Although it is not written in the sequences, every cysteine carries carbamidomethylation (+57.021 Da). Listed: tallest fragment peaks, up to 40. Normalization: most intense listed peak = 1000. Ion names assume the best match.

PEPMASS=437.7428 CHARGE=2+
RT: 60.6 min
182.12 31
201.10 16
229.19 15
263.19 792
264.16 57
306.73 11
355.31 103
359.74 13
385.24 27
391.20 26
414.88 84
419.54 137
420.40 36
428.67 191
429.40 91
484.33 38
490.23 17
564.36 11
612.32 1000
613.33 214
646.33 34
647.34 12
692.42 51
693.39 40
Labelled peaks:
b5 612.32
y2 263.19
b5 isotope 613.33
precursor-H2O++ 428.67
b6++ 355.31
b6-NH3 692.42
b4 484.33
y5 646.33
b3 385.24
y3 391.20
a2 201.10
y5 isotope 647.34
Sequence: VERVQPF
Confidence in the match: 0.90
Alternative assignments: DLRVQPF, probability 0.05
Different peptides fit this precursor.
PTMs: none | Mass error: +0.2 ppm | Share of listed intensity explained: 82% | Cleavages seen: 5 of 6 | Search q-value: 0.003 | Precursor neutral mass: 873.471 Da | Specificity: one end was not made by the enzyme | Order not shown by the fragments: V1-E2

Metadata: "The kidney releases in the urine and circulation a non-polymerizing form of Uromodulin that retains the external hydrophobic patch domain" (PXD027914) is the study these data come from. The sample analysed here came from Homo sapiens. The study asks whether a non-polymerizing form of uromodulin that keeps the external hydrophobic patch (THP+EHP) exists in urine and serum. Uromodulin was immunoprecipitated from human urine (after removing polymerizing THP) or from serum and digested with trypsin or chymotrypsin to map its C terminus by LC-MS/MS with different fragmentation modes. Sample details: method: Orbitrap Fusion Lumos, chymotrypsin digest, CID. Digestion was done with chymotrypsin. Peptides were fragmented with CID. Fragments were measured at unit resolution, so match them within 0.5 m/z.